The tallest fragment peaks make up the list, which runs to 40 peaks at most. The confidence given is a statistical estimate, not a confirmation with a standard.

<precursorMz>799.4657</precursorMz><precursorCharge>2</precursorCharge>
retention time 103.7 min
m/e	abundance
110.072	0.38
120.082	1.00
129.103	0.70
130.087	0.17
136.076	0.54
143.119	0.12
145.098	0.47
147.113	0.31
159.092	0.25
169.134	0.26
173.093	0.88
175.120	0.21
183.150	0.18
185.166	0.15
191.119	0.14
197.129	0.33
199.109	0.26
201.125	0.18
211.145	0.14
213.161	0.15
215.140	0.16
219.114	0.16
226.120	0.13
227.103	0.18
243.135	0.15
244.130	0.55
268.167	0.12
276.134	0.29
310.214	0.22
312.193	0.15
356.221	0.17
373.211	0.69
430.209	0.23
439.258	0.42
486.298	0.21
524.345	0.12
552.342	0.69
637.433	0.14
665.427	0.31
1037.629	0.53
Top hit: TAAFGLPVLELLPEK (highly likely, 90%)
Modified residues: none
Share of listed intensity explained: 83%
Backbone bonds with an ion: 6 of 14
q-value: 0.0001
Measured neutral mass: 1596.917 Da
Stretches of unproven order: T1-A2, F4-L6, P7-L11, P13-E14
Ions assigned: 120.082 -> imm. F; 129.103 -> y1-H2O; 130.087 -> y1-NH3; 145.098 -> a2; 147.113 -> y1; 169.134 -> internal PV-CO; 173.093 -> b2; 183.150 -> internal LP-CO; 185.166 -> internal VL-CO; 191.119 -> internal AF-CO; 197.129 -> internal PV; 199.109 -> internal PE-CO; 211.145 -> internal LP; 213.161 -> internal VL; 215.140 -> internal LE-CO; 219.114 -> internal AF; 226.120 -> b3-H2O; 227.103 -> internal PE; 243.135 -> internal LE; 244.130 -> b3; 268.167 -> internal GLP; 276.134 -> internal AFG; 310.214 -> internal LPV; 356.221 -> internal LEL; 373.211 -> y3; 430.209 -> b5-H2O; 439.258 -> internal PVLE; 486.298 -> y4; 552.342 -> internal PVLEL; 665.427 -> internal PVLELL; 1037.629 -> y9

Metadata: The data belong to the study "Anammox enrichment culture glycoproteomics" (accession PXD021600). Species listed for the study: Candidatus Kuenenia stuttgartensis and Candidatus Brocadia sapporoensis. Conditions of this sample: material: enrichment culture biomass. Protease: trypsin. The measurements used Q Exactive as the mass spectrometer and HCD for fragmentation.